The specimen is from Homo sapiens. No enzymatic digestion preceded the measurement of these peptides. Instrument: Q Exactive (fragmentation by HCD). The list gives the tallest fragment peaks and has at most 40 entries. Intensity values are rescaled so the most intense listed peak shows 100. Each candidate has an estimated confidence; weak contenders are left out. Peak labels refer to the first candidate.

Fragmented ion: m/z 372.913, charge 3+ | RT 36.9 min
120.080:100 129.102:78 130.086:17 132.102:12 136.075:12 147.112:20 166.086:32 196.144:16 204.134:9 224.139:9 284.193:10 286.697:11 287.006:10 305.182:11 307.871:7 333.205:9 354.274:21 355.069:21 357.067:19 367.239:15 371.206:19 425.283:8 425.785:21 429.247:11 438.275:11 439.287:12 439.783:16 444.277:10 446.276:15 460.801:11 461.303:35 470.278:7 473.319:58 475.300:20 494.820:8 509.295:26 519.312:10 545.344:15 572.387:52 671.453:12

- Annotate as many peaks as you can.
  147.112	y1+
473.319	y4+
572.387	y5+
286.697	y5++
671.453	y6+
438.275	y8++
494.820	y9++
446.276	b4+
545.344	b5+
129.102	y1-H2O+
130.086	y1-NH3+
429.247	b4-NH3+
367.239	prec-NH3+++
120.080	imm. F

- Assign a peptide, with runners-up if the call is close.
  KLGFVVGRLK, 0.99

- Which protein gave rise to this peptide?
  5-taurinomethyluridine-[tRNA] synthase subunit MTO1, mitochondrial (MTO1, Q9Y2Z2), residues 227 to 236.

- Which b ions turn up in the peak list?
  b4 and b5.